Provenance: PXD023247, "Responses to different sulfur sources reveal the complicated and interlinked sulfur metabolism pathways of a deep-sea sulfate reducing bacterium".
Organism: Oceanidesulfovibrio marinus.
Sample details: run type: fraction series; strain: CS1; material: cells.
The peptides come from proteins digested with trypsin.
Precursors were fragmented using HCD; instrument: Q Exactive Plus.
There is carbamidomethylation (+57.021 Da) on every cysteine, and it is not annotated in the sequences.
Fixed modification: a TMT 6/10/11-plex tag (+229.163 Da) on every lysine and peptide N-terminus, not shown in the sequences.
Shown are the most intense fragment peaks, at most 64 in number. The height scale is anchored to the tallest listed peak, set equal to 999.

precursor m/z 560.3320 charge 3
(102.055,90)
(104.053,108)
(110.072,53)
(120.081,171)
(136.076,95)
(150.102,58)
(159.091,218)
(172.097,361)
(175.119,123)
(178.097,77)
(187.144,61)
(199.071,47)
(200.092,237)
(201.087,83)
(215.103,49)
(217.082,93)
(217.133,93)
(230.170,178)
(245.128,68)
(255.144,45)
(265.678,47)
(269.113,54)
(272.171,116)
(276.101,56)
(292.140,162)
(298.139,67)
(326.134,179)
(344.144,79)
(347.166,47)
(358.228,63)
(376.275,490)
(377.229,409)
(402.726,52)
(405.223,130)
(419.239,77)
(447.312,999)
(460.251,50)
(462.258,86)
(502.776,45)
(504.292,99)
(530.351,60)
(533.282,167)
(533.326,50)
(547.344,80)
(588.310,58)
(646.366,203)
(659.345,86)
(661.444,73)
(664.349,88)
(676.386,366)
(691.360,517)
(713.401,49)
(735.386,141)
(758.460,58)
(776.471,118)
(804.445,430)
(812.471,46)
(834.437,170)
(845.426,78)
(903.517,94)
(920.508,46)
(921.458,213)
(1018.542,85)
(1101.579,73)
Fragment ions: 376.275 = y1 +K, 447.312 = y2 +A, 661.444 = y4 +TL, 776.471 = y5 +D, 358.228 = b1 +Q, 691.360 = b4 +FGE, 804.445 = b5 +L, 903.517 = b6 +V, 1018.542 = b7 +D, 758.460 = y5-H2O, 1101.579 = b8-H2O, 102.055 = E immonium, 120.081 = F immonium, 230.170 = tag ion
Possible identities:
- QFGELVDTLAK [0.99]
Mods: only the fixed ones
Theoretical neutral mass: 1677.9707 Da
Share of listed intensity explained: 38%
Backbone bonds with an ion: 7 of 10
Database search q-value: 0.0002
Measured neutral mass: 1677.974 Da
Residues the ladder does not order: F2-E4, T8-L9